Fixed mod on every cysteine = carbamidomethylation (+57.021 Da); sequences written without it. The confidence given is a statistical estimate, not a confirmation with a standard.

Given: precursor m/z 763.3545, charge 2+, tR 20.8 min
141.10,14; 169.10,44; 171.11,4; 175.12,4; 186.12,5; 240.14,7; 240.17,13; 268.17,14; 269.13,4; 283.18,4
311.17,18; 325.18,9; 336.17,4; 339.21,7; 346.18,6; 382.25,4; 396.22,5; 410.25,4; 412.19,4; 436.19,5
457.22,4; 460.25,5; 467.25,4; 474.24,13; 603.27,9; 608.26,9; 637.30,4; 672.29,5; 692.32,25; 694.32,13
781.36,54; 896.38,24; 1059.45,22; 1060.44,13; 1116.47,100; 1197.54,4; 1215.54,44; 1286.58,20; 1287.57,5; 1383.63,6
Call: AAPAVGYDSGYGAGNR
Confidence: 0.99
Elemental formula: C65H96N20O23
Explained intensity: 80%
Bond coverage: 12 of 15
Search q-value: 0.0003
Taxon: Cicer arietinum
Explained peaks: 141.10 internal AP-CO; 169.10 internal AP; 175.12 y1; 240.14 b3; 268.17 internal PAV; 311.17 b4; 339.21 internal APAV; 346.18 y3; 457.22 y5-NH3; 467.25 b6; 474.24 y5; 637.30 y6; 692.32 y14 2+; 694.32 y7; 781.36 y8; 896.38 y9; 1059.45 y10; 1116.47 y11; 1197.54 y12-H2O; 1215.54 y12; 1286.58 y13; 1383.63 y14

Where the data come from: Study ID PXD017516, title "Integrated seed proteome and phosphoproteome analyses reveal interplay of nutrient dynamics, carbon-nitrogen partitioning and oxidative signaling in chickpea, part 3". The sample was taken from Cicer arietinum. Cleaved with trypsin. Note that the instrument was TripleTOF 6600.